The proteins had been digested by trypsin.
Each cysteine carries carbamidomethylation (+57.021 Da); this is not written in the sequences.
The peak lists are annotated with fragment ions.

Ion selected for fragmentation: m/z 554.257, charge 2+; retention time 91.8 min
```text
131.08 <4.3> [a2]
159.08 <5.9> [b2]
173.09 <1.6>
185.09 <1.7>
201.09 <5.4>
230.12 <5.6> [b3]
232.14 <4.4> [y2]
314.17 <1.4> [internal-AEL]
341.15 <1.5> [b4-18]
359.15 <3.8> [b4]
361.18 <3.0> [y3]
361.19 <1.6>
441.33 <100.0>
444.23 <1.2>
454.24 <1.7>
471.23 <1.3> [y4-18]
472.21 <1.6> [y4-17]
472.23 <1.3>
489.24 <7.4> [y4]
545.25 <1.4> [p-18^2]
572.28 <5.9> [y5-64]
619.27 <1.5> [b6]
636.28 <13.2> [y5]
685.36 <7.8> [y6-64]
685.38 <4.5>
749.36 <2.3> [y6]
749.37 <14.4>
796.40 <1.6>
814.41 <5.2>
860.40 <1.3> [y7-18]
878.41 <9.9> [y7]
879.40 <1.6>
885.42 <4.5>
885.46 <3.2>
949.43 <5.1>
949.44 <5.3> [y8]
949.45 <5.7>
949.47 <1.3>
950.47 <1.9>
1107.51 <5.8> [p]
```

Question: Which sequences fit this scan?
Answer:
- SAAELM[Oxidation]QEGR - 99%